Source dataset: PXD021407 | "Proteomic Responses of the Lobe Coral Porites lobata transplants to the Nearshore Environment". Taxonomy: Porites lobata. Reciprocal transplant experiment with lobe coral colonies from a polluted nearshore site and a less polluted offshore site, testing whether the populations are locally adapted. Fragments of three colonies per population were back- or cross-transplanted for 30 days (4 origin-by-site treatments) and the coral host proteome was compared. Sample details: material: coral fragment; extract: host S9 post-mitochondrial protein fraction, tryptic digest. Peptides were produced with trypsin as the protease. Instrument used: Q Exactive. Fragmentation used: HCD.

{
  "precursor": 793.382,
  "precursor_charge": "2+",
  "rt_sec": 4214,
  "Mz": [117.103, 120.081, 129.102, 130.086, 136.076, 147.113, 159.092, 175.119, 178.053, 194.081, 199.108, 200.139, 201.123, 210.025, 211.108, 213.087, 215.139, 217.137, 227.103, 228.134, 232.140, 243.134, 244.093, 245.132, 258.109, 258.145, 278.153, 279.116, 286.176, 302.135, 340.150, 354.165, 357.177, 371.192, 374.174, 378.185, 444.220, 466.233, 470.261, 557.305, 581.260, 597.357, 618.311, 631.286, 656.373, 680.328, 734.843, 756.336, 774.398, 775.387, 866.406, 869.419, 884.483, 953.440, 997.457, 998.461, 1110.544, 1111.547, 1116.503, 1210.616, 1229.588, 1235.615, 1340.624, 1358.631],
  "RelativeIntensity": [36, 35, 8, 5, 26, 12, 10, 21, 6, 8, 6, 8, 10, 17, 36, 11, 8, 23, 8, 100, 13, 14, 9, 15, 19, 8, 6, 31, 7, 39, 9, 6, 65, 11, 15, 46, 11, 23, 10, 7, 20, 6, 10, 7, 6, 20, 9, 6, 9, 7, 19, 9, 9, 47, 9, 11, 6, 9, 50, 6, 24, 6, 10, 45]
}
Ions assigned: y1-H2O at 129.10, y1-NH3 at 130.09, imm Y at 136.08, y1 at 147.11, imm W at 159.09, a2 at 200.14, b2-NH3 at 211.11, internal EL-CO at 215.14, b2 at 228.13, internal EL at 243.13, internal QE at 258.11, y2 at 278.15, internal VDS at 302.14, b3-NH3 at 340.15, b3 at 357.18, internal QEL at 371.19, y4 at 466.23, b4 at 470.26, y5 at 581.26, y6 at 680.33, y12-H2O++ at 734.84, y7 at 866.41, y8 at 953.44, y9 at 1116.50, y10 at 1229.59, y11-H2O at 1340.62, y11 at 1358.63
Rank 1: VQELYSWVDSTMK
Conf.: very strong
Mods: none
Matched intensity: 58%
Backbone bonds with an ion: 10 of 12
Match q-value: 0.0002
From protein: Peptidase S1 domain-containing protein (PLOB_00020211, A0ABN8RFJ5)
Protein positions: 398-410
Neutral mass: 1584.749 Da